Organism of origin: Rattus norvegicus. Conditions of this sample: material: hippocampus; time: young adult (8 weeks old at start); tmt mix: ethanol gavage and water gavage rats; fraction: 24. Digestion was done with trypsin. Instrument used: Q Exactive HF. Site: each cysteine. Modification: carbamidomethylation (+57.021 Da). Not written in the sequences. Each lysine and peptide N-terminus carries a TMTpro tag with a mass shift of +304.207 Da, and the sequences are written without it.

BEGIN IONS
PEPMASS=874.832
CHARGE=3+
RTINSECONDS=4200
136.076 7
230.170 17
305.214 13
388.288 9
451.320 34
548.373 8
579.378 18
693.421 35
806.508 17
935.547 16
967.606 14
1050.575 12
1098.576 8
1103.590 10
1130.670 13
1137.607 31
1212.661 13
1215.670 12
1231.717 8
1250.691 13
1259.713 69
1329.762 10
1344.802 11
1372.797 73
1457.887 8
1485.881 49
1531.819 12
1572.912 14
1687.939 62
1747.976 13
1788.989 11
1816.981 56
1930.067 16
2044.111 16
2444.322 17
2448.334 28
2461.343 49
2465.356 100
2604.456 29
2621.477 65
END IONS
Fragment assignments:
y1+ +K 451.320
y2+ +Q 579.378
y3+ +N 693.421
y4+ +L 806.508
y5+ +E 935.547
y6+ +D 1050.575
y7+ +S 1137.607
y8+ +L 1250.691
b3+ +TKE 967.606
b4+ +Y 1130.670
b5+ +E 1259.713
b6+ +L 1372.797
b7+ +L 1485.881
b8+ +S 1572.912
b9+ +D 1687.939
b10+ +E 1816.981
b11+ +L 1930.067
b12+ +N 2044.111
a5+ 1231.717
a6+ 1344.802
a7+ 1457.887
a10+ 1788.989
Y immonium 136.076
intact tag 305.214
Best candidate: TKEYELLSDELNQK [99%]
Calculated mass: 2621.4734 Da
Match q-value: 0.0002
Source protein: Kinesin-1 heavy chain (Kif5b, Q2PQA9)
Location: 513-526
Order taken from the database: T1-E3